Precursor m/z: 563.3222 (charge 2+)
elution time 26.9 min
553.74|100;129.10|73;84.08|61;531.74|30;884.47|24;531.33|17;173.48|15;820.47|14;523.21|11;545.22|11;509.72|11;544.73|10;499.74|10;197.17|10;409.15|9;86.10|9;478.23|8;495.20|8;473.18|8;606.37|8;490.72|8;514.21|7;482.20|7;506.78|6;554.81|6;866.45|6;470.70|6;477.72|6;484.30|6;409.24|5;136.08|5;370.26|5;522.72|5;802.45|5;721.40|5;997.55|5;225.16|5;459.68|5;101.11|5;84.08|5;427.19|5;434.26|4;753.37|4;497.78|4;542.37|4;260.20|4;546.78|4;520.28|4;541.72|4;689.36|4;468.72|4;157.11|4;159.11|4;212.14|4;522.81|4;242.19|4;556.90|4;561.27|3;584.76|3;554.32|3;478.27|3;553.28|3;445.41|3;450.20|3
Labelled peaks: y2 260.20; y4 478.27; y5 606.37; y6 721.40; y7 884.47; y8 997.55; b2 242.19; b4 520.28; b7 866.45; b8 2+ 497.78; y5-CH4SO 542.37; y7-CH4SO 820.47; b2-NH3 225.16; b7-CH4SO 802.45; a1 101.11; precursor-CH4SO 2+ 531.33; precursor-H2O 2+ 554.32; precursor-NH3 2+ 554.81; imm K-NH3 84.08; imm L/I 86.10; imm Y 136.08
Top hit: KIYDKAM(+15.99)KL (prob. 99%)
PTMs: oxidation on M7; Calculated mass: 1124.6264 Da; Bonds covered: 7 of 8; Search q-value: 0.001; From protein: Disks large homolog 3 (DLG3, Q92796); Protein positions: 765-773; Protein's organism: Homo sapiens; Stretches of unproven order: A6-M7

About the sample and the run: The sample derives from Homo sapiens. Protease digestion: not performed. Instrument used: Orbitrap Fusion. Fragmentation used: HCD.